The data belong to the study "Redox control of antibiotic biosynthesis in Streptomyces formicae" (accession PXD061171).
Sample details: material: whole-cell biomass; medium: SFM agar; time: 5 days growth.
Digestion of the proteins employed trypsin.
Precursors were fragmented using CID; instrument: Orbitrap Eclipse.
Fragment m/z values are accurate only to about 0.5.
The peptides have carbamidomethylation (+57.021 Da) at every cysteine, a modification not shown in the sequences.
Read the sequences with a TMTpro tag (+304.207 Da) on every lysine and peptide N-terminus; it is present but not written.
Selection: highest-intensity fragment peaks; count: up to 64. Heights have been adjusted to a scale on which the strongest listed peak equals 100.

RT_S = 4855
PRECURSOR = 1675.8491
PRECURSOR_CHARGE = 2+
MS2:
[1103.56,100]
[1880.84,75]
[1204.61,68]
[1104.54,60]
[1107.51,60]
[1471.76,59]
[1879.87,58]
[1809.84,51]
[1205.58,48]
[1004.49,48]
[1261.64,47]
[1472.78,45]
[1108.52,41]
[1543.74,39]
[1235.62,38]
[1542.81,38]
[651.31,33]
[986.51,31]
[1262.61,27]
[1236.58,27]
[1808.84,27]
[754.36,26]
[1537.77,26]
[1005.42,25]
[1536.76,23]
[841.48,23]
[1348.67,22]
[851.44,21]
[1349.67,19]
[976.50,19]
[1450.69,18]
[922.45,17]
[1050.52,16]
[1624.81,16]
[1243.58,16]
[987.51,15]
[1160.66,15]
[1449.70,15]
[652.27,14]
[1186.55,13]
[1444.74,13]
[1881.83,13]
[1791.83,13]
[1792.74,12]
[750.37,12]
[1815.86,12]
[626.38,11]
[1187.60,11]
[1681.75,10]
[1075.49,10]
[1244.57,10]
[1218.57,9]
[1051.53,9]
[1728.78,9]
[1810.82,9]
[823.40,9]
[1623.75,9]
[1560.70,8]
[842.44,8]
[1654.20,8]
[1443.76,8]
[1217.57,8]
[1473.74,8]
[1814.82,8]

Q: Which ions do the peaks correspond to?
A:
y6 651.31
y7 +V 750.37
y8 +T 851.44
y9 +A 922.45
y11 +GA 1050.52
y12 +G 1107.51
y13 +Q 1235.62
y14 +L 1348.67
y15 +T 1449.70
y16 +S 1536.76
y17 +S 1623.75
y19 +QG 1808.84
y20 +A 1879.87
b3 +SSF 626.38
b4 +Q 754.36
b5 +S 841.48
b6 +Y 1004.49
b7 +V 1103.56
b8 +T 1204.61
b9 +G 1261.64
b11 +PI 1471.76
b12 +A 1542.81
b15 +QGS 1814.82
y13-H2O 1217.57
y13-NH3 1218.57
y19-NH3 1791.83
b5-H2O 823.40
b6-H2O 986.51
b8-H2O 1186.55
b9-H2O 1243.58
a7 1075.49
a11 1443.76
a6 or y10-NH3 976.50
y6 isotope 652.27
b5 isotope 842.44
b6 isotope 1005.42
y11 isotope 1051.53
b7 isotope 1104.54
y12 isotope 1108.52
b8 isotope 1205.58
y13 isotope 1236.58
b9 isotope 1262.61
y14 isotope 1349.67
b11 isotope 1472.78
y16 isotope 1537.77
b12 isotope 1543.74
y19-NH3 isotope 1792.74
y20 isotope 1880.84

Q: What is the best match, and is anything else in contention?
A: SSFQSYVTGPIAQGSSTLQGGAATVGGSQFR
Confidence in the match: high